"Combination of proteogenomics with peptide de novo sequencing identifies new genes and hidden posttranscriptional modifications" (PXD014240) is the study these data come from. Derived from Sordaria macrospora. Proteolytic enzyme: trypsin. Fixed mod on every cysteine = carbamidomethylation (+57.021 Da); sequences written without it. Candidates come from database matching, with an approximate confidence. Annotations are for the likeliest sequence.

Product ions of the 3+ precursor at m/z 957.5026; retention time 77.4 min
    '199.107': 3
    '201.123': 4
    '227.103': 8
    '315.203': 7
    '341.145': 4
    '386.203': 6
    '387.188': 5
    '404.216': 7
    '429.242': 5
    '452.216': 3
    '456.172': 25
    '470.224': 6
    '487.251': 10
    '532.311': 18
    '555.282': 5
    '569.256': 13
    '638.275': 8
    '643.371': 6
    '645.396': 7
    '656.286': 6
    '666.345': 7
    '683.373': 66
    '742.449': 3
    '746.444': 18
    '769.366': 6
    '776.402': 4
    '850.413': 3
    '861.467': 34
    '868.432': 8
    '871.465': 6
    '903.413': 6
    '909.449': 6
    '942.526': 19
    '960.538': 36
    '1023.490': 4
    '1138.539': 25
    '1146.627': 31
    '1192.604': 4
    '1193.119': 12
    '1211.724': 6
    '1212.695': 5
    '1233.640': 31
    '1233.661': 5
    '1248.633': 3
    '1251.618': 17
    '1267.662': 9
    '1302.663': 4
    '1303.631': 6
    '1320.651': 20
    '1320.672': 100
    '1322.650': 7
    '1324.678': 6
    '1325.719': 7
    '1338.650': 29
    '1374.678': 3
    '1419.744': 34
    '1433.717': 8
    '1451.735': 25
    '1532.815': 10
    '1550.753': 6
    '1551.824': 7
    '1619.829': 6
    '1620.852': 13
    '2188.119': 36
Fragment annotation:
  404.216 y(3)
  532.311 y(4)
  645.396 y(5)
  746.444 y(6)
  861.467 y(7)
  960.538 y(8)
  1146.627 y(9)
  1233.640 y(10)
  1320.672 y(11)
  1419.744 y(12)
  1532.815 y(13)
  2188.119 y(19)
  1192.604 y(21)²⁺
  487.251 b(4)
  683.373 b(6)
  1138.539 b(10)
  1251.618 b(11)
  1338.650 b(12)
  1451.735 b(13)
  386.203 y(3)-H2O
  387.188 y(3)-NH3
  942.526 y(8)-H2O
  1302.663 y(11)-H2O
  1303.631 y(11)-NH3
  470.224 b(4)-NH3
  666.345 b(6)-NH3
  1320.651 b(12)-H2O
  1433.717 b(13)-H2O
  1619.829 b(15)-H2O
  199.107 internal-PE-CO
  201.123 internal-LS
  227.103 internal-PE
  341.145 internal-PEN
  456.172 internal-PEND
  569.256 internal-PENDL
  656.286 internal-PENDLS
Possible peptides:
- KTEQPVPENDLSLVSSWVDTLKQEK 99%
Molecular formula: C126H204N32O44 | Monoisotopic mass: 2869.4709 Da | Matched intensity: 80% | Protein's organism: Sordaria macrospora | Neutral mass: 2869.486 Da